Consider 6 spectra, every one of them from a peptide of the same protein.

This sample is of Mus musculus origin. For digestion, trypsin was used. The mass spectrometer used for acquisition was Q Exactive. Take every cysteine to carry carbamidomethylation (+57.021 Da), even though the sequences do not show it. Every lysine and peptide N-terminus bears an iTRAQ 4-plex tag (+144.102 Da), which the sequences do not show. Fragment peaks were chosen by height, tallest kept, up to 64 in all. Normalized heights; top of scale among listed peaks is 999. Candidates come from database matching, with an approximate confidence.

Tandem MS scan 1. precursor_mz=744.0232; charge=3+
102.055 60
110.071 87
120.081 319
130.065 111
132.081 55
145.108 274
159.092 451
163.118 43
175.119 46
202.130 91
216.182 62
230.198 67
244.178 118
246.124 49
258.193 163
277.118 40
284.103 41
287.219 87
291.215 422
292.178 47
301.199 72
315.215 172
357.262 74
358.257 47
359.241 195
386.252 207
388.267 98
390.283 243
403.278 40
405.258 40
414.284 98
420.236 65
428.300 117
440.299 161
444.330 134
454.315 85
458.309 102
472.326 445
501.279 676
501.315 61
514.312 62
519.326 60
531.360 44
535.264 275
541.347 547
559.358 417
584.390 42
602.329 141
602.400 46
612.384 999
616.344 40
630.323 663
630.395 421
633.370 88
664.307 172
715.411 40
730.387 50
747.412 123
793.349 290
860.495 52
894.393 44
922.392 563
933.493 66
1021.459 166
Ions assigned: 291.215 y1 +K | 390.283 y2 +V | 519.326 y3 +E | 633.370 y4 +N | 747.412 y5 +N | 933.493 y6 +W | 292.178 b1 +F | 420.236 b2 +Q | 535.264 b3 +D | 664.307 b4 +E | 793.349 b5 +E | 922.392 b6 +E | 1021.459 b7 +V | 501.315 y3-H2O | 616.344 y4-NH3 | 730.387 y5-NH3 | 894.393 a6 | 102.055 Imm-E | 120.081 Imm-F | 159.092 Imm-W | 145.108 cleaved tag
Possible peptides:
1. FQDEEEVFEWNNEVK: secure

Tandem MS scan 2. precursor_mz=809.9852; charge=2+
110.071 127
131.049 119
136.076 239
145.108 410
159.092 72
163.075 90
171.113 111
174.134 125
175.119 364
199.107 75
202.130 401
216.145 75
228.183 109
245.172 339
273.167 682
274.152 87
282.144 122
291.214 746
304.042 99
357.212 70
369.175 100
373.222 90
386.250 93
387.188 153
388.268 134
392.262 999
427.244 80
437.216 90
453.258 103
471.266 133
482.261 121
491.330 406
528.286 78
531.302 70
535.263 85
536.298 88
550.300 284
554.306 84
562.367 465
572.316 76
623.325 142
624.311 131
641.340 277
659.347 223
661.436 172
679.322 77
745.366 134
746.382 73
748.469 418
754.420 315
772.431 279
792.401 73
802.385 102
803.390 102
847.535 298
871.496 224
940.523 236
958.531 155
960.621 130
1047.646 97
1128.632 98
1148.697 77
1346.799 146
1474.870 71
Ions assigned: 291.214 y1 +K | 392.262 y2 +T | 491.330 y3 +V | 562.367 y4 +A | 661.436 y5 +V | 748.469 y6 +S | 847.535 y7 +V | 960.621 y8 +L | 1047.646 y9 +S | 1148.697 y10 +T | 1346.799 y12 +PT | 202.130 b1 +G | 273.167 b2 +A | 471.266 b4 +PT | 572.316 b5 +T | 659.347 b6 +S | 772.431 b7 +L | 871.496 b8 +V | 958.531 b9 +S | 1128.632 b11 +VA | 453.258 b4-H2O | 554.306 b5-H2O | 641.340 b6-H2O | 754.420 b7-H2O | 940.523 b9-H2O | 174.134 a1 | 245.172 a2 | 171.113 int VA | 199.107 int PT | 357.212 int VSVA | 387.188 int PTTS | 145.108 cleaved tag
Possible peptides:
1. GAPTTSLVSVAVTK: secure

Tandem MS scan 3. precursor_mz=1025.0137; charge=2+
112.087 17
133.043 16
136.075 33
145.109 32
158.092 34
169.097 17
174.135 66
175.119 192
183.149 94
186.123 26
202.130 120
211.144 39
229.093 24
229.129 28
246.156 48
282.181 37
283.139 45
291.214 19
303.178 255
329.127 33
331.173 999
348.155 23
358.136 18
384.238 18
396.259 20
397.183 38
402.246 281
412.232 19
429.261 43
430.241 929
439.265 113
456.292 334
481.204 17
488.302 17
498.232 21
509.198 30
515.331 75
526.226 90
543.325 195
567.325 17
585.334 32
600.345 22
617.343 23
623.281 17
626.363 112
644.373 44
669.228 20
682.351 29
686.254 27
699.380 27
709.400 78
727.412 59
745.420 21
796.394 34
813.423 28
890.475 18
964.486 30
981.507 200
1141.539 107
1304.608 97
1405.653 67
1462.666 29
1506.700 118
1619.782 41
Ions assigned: 175.119 y1 +R | 246.156 y2 +A | 456.292 y4 +PI | 585.334 y5 +E | 699.380 y6 +N | 813.423 y7 +N | 981.507 y9 +PA | 1141.539 y10 +C | 1304.608 y11 +Y | 1405.653 y12 +T | 1506.700 y13 +T | 1619.782 y14 +I | 202.130 b1 +G | 331.173 b2 +E | 430.241 b3 +V | 543.325 b4 +I | 644.373 b5 +T | 745.420 b6 +T | 158.092 y1-NH3 | 229.129 y2-NH3 | 439.265 y4-NH3 | 567.325 y5-H2O | 682.351 y6-NH3 | 796.394 y7-NH3 | 964.486 y9-NH3 | 412.232 b3-H2O | 626.363 b5-H2O | 727.412 b6-H2O | 890.475 b7-H2O | 174.135 a1 | 303.178 a2 | 402.246 a3 | 515.331 a4 | 169.097 int PA | 183.149 int PI-CO | 211.144 int PI | 229.093 int NN | 282.181 int PIA | 283.139 int PAN | 329.127 int CPA | 358.136 int NNE | 397.183 int PANN | 526.226 int PANNE | 623.281 int PANNEP | 112.087 Imm-R-NH3 | 133.043 Imm-C(cam) | 136.075 Imm-Y | 145.109 cleaved tag
Possible peptides:
1. GEVITTYCPANNEPIAR: secure

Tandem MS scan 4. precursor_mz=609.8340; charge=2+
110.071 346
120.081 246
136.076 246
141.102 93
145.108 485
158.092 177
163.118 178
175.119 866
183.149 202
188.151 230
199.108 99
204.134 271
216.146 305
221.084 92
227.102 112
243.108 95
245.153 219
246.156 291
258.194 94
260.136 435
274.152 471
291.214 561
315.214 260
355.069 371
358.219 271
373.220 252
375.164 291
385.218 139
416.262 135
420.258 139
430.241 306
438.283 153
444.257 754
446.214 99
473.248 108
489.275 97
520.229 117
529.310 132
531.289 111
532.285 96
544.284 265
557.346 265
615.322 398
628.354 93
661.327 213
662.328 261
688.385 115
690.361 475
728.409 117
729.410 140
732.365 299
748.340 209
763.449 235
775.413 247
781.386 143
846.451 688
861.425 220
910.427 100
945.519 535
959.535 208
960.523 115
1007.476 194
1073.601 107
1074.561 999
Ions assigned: 175.119 y1 +R | 531.289 y4 +VQE | 662.328 y5 +M | 775.413 y6 +L | 846.451 y7 +A | 945.519 y8 +V | 274.152 b1 +E | 373.220 b2 +V | 444.257 b3 +A | 557.346 b4 +L | 688.385 b5 +M | 158.092 y1-NH3 | 246.156 a1 | 416.262 a3 | 145.108 cleaved tag
Possible peptides:
1. EVALMVQER: secure

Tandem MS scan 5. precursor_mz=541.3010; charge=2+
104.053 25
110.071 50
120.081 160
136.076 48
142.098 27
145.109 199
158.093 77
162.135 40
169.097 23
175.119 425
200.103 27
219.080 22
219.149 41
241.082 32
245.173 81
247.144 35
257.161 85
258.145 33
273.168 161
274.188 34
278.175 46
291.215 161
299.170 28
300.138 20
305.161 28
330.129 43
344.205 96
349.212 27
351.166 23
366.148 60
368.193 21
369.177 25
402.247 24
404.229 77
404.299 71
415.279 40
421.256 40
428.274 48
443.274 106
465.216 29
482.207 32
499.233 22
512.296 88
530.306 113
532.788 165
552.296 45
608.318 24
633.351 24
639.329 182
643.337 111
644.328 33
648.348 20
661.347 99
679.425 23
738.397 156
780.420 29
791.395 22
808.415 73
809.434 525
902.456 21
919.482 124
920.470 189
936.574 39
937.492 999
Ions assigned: 175.119 y1 +R | 274.188 y2 +V | 421.256 y3 +F | 552.296 y4 +M | 639.329 y5 +S | 738.397 y6 +V | 809.434 y7 +A | 273.168 b1 +Q | 344.205 b2 +A | 443.274 b3 +V | 530.306 b4 +S | 661.347 b5 +M | 808.415 b6 +F | 158.093 y1-NH3 | 257.161 y2-NH3 | 404.229 y3-NH3 | 512.296 b4-H2O | 643.337 b5-H2O | 791.395 b6-NH3 | 245.173 a1 | 415.279 a3 | 633.351 a5 | 780.420 a6 | 532.788 p-NH3++ | 219.080 int SM | 219.149 int FV-CO | 247.144 int FV | 258.145 int AVS | 366.148 int SMF | 465.216 int VSMF | 104.053 Imm-M | 120.081 Imm-F | 145.109 cleaved tag
Possible peptides:
1. QAVSMFVR: secure

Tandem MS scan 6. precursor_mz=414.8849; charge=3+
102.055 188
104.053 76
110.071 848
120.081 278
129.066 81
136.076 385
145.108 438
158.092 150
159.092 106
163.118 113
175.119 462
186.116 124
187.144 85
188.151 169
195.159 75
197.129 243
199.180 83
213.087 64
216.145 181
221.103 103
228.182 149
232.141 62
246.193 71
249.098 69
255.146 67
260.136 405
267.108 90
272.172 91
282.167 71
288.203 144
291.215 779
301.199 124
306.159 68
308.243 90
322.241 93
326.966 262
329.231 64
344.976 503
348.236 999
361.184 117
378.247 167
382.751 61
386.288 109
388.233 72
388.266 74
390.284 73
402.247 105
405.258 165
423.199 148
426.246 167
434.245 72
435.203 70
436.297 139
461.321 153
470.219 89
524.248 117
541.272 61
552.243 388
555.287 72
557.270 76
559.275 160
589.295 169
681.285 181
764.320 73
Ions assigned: 291.215 y1 +K | 348.236 y2 +G | 461.321 y3 +I | 260.136 b1 +D | 423.199 b2 +Y | 552.243 b3 +E | 681.285 b4 +E | 764.320 b5-H2O | 232.141 a1 | 524.248 a3 | 102.055 Imm-E | 136.076 Imm-Y | 145.108 cleaved tag
Possible peptides:
1. DYEETIGK: secure

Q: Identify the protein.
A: Alpha-aminoadipic semialdehyde dehydrogenase (Aldh7a1, Q9DBF1).

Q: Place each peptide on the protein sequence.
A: GEVITTYCPANNEPIAR (63-79), DYEETIGK (87-94), GAPTTSLVSVAVTK (219-232), EVALMVQER (281-289), QAVSMFVR (376-383), FQDEEEVFEWNNEVK (438-452).

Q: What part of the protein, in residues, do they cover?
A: Coverage 13% (71/539 residues).